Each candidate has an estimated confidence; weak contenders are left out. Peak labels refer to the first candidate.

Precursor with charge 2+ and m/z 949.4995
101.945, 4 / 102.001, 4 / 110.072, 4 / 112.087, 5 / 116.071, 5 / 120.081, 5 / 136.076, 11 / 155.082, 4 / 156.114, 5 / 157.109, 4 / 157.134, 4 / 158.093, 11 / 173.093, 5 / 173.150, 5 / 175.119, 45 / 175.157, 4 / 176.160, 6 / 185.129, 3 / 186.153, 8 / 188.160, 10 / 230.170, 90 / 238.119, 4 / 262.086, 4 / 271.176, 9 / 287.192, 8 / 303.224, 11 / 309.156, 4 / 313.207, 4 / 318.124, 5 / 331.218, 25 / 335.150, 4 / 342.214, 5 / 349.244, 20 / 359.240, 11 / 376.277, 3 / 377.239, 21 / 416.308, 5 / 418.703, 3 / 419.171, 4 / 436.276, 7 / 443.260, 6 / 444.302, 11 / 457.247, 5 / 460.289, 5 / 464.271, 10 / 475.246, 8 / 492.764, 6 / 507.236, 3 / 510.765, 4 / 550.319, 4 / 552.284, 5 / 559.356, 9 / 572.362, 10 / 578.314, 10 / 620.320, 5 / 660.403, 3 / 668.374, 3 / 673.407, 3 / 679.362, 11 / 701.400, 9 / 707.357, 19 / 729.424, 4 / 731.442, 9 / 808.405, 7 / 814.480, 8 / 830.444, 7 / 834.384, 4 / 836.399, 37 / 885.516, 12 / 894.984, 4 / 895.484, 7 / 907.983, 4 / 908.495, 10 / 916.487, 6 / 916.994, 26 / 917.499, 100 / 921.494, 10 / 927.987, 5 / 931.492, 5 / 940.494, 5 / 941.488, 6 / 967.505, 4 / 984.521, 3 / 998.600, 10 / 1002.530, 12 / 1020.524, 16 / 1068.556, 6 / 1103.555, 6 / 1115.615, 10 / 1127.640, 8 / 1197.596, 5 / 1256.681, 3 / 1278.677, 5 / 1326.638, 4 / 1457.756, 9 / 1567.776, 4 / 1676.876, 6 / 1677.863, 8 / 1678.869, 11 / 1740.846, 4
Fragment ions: [(230.170, "whole tag"), (175.119, "y1"), (331.218, "b1"), (1002.530, "b7"), (158.093, "y1-NH3"), (136.076, "Imm-Y"), (444.302, "b2"), (303.224, "a1"), (1115.615, "b8"), (572.362, "b3"), (701.400, "b4"), (475.246, "y8-H2O++"), (830.444, "b5"), (1068.556, "y9"), (931.492, "b6"), (318.124, "y2-NH3"), (940.494, "precursor-H2O++"), (1197.596, "y10"), (1278.677, "b9"), (620.320, "y5"), (112.087, "Imm-R-NH3"), (416.308, "a2"), (967.505, "y8"), (419.171, "y3-NH3"), (335.150, "y2"), (1567.776, "y13"), (1326.638, "y11"), (157.109, "y1-H2O"), (673.407, "a4"), (507.236, "y4"), (984.521, "b7-H2O")]
Shortlist:
  [+229.1629]-TLQEETALYLATC[+57.0215]R (0.99)
Formula: C79[13C]4H137N20[15N]O27S; Precursor error: +1.4 ppm; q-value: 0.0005; Protein's organism: Mus musculus; Order not fixed by the main ion series: A11-T12

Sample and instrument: The sample analysed here came from Mus musculus. Experimental condition: strain: C57BL/6 background; material: tibialis anterior muscle; health: mixed: healthy and Duchenne muscular dystrophy models; multiplexed genotypes: wild type, mdx, mdx52 (3 mice each); fraction: IEF fraction 49. The peptides result from digestion with trypsin. How were the spectra acquired? On Q Exactive, using HCD.